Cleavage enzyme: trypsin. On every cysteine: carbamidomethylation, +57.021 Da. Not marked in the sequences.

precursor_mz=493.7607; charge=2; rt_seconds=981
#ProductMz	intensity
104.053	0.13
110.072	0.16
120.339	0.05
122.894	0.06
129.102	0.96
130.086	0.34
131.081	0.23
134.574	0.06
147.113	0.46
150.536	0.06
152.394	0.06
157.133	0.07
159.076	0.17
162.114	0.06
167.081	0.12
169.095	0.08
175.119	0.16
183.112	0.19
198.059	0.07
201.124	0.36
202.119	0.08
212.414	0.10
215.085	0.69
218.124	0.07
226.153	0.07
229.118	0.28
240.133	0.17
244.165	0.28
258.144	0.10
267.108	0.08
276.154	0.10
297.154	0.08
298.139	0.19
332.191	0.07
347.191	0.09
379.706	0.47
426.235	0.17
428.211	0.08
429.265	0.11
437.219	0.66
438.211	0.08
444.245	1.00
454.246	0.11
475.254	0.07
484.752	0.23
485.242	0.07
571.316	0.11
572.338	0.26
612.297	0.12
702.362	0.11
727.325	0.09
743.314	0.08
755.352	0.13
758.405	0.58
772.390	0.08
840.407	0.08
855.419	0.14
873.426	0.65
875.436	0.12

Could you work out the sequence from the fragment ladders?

Neutral precursor mass: 985.507 Da, from m/z 493.7607 at charge 2+.

y ladder, read from the C-terminal end, beginning with water plus a proton (19.018):
y1 147.113: +128.095 = K
y2 276.154: +129.041 = E
y3 347.191: +71.037 = A
y4 444.245: +97.054 = P
y5 572.338: +128.093 = K
y(n) 758.405: +186.067 = a gap that could be W, or A + D, or E + G
y(n) 873.426: +115.021 = D
Step from the last y ion to MH+: 113.09 = L/I

b ions: N-terminus first, starting mass one proton (1.007):
b2 229.118: +228.111 = a gap that could be D + L/I, or E + V, or M + P
b(n) 840.407: +611.289 = residues not identified by this step
What remains between the final b ion and the whole peptide (MH+, less water)? 128.10 = K

These singly charged ions give only part of the sequence: LD<186.067>KPAEK. L is written for L/I.

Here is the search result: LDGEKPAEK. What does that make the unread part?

GE accounts for the 186.067 gap (calc. 186.064).
The whole peptide comes to 985.508 Da, against 985.507 measured.

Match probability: 99%
Labelled peaks: 147.113 -> y1; 276.154 -> y2; 347.191 -> y3; 444.245 -> y4; 572.338 -> y5; 758.405 -> y7; 379.706 -> y7++; 873.426 -> y8; 437.219 -> y8++; 229.118 -> b2; 840.407 -> b8; 129.102 -> y1-H2O; 130.086 -> y1-NH3; 426.235 -> y4-H2O; 855.419 -> y8-H2O; 428.211 -> y8-H2O++; 201.124 -> a2; 258.144 -> a3; 484.752 -> precursor-H2O++; 485.242 -> precursor-NH3++; 169.095 -> internal-PA; 226.153 -> internal-KP; 298.139 -> internal-PAE